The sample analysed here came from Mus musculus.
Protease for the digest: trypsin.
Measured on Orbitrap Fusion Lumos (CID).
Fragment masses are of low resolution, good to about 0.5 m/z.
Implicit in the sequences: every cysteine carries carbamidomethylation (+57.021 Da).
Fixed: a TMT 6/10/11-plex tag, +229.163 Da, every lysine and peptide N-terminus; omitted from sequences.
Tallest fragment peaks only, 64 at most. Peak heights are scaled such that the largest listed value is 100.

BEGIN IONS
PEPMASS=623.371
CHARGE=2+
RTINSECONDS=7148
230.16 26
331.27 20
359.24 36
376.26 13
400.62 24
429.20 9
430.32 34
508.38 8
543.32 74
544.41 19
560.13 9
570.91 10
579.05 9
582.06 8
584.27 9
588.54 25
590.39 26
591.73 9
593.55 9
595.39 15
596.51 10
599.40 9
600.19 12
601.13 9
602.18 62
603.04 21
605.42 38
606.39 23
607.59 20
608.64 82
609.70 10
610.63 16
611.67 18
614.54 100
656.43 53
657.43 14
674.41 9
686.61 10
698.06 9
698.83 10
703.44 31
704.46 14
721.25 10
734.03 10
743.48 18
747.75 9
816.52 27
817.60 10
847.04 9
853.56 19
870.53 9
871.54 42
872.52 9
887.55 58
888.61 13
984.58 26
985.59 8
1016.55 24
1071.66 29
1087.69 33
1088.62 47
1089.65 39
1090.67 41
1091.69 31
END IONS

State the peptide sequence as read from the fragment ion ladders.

Precursor: m/z 623.371; charge: 2+; neutral mass: 1244.727 Da.

y ions, from the C-terminus, starting at water plus a proton (19.018):
y 590.39: +571.37 = a stretch of undetermined residues
y 703.44: +113.05 = L/I
y 816.52: +113.08 = L/I
y 887.55: +71.03 = A
Taking the last y ion from MH+ leaves 358.18 = E with the terminal +229.16

The b series goes from the N-terminus, and its starting value is a proton (1.007):
b1 359.24: +358.23 = E with the terminal +229.16
b2 430.32: +71.08 = A
b3 543.32: +113.00 = L/I
b4 656.43: +113.11 = L/I
b5 743.48: +87.05 = S
b6 871.54: +128.06 = Q
b7 984.58: +113.04 = L/I
b8 1071.66: +87.08 = S
Last b ion to MH+ minus water: 156.06 = R

With a calculated mass of 1244.729 Da, EALISQLSR is the matched peptide. Telling L from I takes more than these masses.

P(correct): 99%
Ions assigned: 614.54 prec-H2O++ | 543.32 b3+ | 887.55 y8+ | 656.43 b4+ | 871.54 b6+ | 359.24 b1+ | 430.32 b2+ | 703.44 y6+ | 1071.66 b8+ | 816.52 y7+ | 590.39 y5+ | 984.58 b7+ | 331.27 a1+ | 544.41 b3+ 13C | 853.56 b6-H2O+ | 743.48 b5+ | 657.43 b4+ 13C | 704.46 y6+ 13C | 888.61 y8+ 13C | 817.60 y7+ 13C | 870.53 y8-NH3+ | 872.52 b6+ 13C | 985.59 b7+ 13C